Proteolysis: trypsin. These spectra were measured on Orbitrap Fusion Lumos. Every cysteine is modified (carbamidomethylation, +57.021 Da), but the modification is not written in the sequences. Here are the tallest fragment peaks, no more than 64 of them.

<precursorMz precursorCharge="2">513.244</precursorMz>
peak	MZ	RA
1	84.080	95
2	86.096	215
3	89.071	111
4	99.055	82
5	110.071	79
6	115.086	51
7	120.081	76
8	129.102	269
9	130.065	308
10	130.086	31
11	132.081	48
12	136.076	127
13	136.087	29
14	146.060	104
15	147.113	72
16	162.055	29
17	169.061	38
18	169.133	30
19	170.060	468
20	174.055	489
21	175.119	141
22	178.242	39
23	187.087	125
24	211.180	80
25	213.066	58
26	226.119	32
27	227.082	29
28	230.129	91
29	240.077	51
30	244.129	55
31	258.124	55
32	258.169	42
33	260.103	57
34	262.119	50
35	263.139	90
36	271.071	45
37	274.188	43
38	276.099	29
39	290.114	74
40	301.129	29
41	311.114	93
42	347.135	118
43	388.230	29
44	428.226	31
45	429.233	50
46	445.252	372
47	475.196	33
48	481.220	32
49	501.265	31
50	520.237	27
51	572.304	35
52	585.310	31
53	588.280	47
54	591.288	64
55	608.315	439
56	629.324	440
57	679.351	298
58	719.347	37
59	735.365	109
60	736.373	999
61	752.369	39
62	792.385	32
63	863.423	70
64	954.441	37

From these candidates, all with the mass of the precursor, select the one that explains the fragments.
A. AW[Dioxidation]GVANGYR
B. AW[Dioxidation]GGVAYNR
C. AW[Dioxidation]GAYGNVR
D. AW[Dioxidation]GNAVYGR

Chosen: C (AW[Dioxidation]GAYGNVR). Matching the b and y ions to the spectrum gives 6 for A, 6 for B, 10 for C and 6 for D.

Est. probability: 0.90
Annotated peaks:
m/z 136.076: imm(Y)
m/z 175.119: y1
m/z 262.119: a2
m/z 274.188: y2
m/z 290.114: b2
m/z 347.135: b3
m/z 388.230: y3
m/z 428.226: y4-NH3
m/z 445.252: y4
m/z 591.288: y5-NH3
m/z 608.315: y5
m/z 679.351: y6
m/z 719.347: y7-NH3
m/z 736.373: y7
m/z 954.441: y8